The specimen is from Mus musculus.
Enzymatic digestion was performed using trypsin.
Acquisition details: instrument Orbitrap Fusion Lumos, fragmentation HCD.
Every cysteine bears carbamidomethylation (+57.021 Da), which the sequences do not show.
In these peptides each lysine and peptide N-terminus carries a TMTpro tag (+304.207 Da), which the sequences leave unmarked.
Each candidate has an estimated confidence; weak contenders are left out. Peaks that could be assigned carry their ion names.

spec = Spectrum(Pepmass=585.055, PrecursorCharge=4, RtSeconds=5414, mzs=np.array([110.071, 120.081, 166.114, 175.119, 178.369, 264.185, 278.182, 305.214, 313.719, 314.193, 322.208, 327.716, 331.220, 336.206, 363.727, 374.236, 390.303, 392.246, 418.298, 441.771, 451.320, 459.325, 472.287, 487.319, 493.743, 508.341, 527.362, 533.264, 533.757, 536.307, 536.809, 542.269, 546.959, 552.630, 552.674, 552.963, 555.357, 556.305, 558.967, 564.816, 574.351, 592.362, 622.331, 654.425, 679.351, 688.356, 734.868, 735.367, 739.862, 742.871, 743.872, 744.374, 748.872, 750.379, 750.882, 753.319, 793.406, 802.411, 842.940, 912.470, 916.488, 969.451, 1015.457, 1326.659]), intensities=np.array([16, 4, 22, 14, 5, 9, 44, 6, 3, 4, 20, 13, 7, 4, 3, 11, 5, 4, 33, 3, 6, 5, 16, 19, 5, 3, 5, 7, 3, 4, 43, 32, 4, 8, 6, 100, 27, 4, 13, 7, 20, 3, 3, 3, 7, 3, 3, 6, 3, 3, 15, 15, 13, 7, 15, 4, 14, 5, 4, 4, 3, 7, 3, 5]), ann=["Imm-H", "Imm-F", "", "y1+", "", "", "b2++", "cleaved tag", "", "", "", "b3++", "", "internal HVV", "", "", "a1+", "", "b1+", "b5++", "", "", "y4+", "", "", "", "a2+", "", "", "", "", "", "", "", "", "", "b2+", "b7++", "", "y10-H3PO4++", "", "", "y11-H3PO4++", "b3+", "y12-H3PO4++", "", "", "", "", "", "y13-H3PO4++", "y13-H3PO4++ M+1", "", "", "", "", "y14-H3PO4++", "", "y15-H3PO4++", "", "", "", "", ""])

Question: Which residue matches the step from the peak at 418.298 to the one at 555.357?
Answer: The gap equals 137.059 and corresponds to histidine (H), which has a residue mass of 137.059.

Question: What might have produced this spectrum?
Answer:
1) LHVVENDFVGRQS(ph)PVTR | 0.99

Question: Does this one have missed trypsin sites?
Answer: Missed after R11; count 1.